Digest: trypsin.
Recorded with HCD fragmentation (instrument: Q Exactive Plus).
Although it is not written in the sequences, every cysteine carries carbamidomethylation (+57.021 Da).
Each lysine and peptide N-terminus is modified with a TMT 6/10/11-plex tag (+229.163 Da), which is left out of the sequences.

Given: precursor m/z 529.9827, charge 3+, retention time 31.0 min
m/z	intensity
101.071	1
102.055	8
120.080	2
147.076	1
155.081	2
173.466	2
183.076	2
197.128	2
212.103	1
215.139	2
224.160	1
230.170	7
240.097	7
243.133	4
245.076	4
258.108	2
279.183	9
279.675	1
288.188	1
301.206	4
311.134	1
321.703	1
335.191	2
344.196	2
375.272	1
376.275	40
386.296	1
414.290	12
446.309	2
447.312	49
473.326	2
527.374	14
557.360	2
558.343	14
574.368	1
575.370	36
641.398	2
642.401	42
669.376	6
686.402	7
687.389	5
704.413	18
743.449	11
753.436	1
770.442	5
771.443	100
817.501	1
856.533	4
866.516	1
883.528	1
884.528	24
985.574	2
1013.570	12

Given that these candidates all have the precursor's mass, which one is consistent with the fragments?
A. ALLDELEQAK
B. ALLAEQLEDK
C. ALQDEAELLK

A - ALLDELEQAK. Number of matched b and y ions: 14 for A, 4 for B and 3 for C.

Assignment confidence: firm, 99%
Interpreted peaks: immonium Q (101.071) | immonium E (102.055) | internal EL-CO (215.139) | y2 2+ (224.160) | tag ion (230.170) | internal EQ-H2O (240.097) | internal EL (243.133) | internal DE (245.076) | internal EQ (258.108) | y3-NH3 2+ (279.675) | y3 2+ (288.188) | b1 (301.206) | y4-NH3 2+ (344.196) | y1 (376.275) | a2 (386.296) | b2 (414.290) | y2 (447.312) | b3 (527.374) | y3-H2O (557.360) | y3-NH3 (558.343) | y3 (575.370) | b4 (642.401) | y4-H2O (686.402) | y4-NH3 (687.389) | y4 (704.413) | a5 (743.449) | b5-H2O (753.436) | b5 (771.443) | y5 (817.501) | a6 (856.533) | b6-H2O (866.516) | b6 (884.528) | a7 (985.574) | b7 (1013.570)